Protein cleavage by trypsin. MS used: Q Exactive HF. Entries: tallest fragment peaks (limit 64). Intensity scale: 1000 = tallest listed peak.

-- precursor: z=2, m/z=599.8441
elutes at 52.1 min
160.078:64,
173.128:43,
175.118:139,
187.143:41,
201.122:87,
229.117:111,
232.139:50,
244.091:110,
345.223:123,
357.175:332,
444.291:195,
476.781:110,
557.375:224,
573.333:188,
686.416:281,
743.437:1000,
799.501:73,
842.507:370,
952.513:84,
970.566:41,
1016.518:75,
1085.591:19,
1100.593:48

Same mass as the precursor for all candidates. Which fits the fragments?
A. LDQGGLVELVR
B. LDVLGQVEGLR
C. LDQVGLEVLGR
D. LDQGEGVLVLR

Choose C, LDQVGLEVLGR.

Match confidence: confident
Explained peaks: 175.118 = y1, 232.139 = y2, 345.223 = y3, 444.291 = y4, 573.333 = y5, 686.416 = y6, 743.437 = y7, 842.507 = y8, 970.566 = y9, 1085.591 = y10, 229.117 = b2, 357.175 = b3, 476.781 = y9-H2O^2+, 201.122 = a2, 244.091 = internal-DQ